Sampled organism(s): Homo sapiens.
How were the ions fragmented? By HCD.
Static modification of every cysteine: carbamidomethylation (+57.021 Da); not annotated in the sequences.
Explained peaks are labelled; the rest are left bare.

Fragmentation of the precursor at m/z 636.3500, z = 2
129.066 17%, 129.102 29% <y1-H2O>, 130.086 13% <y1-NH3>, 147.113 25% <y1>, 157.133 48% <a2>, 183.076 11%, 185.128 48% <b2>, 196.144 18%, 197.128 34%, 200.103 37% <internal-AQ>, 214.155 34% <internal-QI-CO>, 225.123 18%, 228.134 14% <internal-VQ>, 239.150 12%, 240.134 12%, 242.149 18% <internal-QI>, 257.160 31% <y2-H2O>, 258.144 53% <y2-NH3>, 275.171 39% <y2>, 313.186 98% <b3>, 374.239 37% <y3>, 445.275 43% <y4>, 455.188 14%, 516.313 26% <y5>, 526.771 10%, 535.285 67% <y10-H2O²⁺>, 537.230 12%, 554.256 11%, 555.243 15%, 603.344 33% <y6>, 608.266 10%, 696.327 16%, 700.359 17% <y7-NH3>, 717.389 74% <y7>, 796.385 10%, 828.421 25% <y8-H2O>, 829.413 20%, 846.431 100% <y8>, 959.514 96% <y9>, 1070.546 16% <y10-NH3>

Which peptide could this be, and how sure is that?
  LAQIENSAAVQK	confident, 99%

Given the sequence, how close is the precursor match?
Theoretical m/z 636.3513; mass error -2.1 ppm.

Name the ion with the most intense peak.
That peak, m/z 846.431, is y8: the last 8 residues (ENSAAVQK), charge 1+.

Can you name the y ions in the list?
y1, y2, y3, y4, y5, y6, y7, y8 and y9.

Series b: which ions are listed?
b2 and b3.